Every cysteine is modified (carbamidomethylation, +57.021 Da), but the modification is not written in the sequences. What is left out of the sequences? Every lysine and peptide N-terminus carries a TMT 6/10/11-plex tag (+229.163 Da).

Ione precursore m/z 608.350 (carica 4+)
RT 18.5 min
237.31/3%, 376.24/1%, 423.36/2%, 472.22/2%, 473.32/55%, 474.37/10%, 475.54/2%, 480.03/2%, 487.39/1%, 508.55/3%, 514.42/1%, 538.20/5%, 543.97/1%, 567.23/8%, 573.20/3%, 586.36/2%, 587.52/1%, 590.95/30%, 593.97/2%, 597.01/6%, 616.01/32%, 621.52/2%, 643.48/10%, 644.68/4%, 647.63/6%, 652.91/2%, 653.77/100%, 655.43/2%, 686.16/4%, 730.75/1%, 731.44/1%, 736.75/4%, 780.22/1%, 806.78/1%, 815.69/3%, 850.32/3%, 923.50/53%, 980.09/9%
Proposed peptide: PRPPPALGPEETSASAGLPK
P(correct): 99%
Not ruled out: none close
Chemical formula: C103[13C]8H182N26[15N]2O32
Calculated mass: 2429.3684 Da
Matched intensity: 24%
Cleavages seen: 6 of 19
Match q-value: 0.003
From protein: Protein SET (SET, Q01105)
Residues: 16-35
Protein's organism: Homo sapiens
Observed mass: 2429.371 Da
Stretches of unproven order: P1-G8, P9-E11, T12-A14, S15-A16, P19-K20
Fragment assignments: y2(2+) 237.31, y2 473.32, y2+i 474.37, b8(2+) 508.55, y3 586.36, y4 643.48, b11(2+) 686.16, b14(2+) 815.69

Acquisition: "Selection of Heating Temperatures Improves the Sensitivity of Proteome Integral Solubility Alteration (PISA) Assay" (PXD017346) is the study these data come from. The origin of the sample is Homo sapiens. The study evaluates how the choice of heating temperatures affects the sensitivity of the proteome integral solubility alteration (PISA) thermal shift assay. Human cell line lysate was treated with a ligand (here 10 mM NAD) or control, heated at selected temperatures (52 and 54 °C), and the soluble fractions were compared by TMT-based quantitative proteomics. The sample: material: cell line lysate. Digestion of the proteins employed trypsin. Precursors were fragmented using CID; instrument: Orbitrap Fusion. Fragments were measured at unit resolution, so match them within 0.5 m/z.